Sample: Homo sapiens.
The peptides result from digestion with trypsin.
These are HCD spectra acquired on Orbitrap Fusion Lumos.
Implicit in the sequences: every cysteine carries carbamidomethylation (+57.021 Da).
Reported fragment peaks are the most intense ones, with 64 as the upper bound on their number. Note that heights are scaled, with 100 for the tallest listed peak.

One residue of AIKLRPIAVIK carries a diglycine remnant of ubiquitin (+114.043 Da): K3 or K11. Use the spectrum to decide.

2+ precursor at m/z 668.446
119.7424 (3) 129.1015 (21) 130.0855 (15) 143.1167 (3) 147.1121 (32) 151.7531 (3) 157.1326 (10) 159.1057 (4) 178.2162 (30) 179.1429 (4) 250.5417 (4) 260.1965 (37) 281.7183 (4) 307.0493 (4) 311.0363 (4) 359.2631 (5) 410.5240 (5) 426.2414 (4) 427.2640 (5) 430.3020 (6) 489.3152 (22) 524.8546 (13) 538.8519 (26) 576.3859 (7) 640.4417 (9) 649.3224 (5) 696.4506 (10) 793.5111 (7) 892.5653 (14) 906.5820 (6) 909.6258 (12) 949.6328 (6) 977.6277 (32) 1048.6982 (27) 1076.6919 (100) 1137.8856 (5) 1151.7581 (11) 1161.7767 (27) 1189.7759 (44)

The site is K3: AIK[GG]LRPIAVIK. K3, not K11, is consistent with y(2) at 260.1965, b(9) at 1076.6919 and b(10) at 1189.7759.

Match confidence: secure, 99%
Ions assigned:
- b(9), 1076.69
- b(10), 1189.78
- y(2), 260.20
- y(1), 147.11
- b(8), 977.63
- a(9), 1048.70
- a(10), 1161.78
- b(9)(2+), 538.85
- b(8)(2+), 489.32
- y(1)-H2O, 129.10
- y(1)-NH3, 130.09
- y(8), 909.63
- y(9), 1151.76
- a(2), 157.13
- b(5), 696.45
- y(6), 640.44
- b(6), 793.51
- y(9)(2+), 576.39
- a(8), 949.63
- b(7), 906.58
- y(4), 430.30
- b(3), 427.26
- y(3), 359.26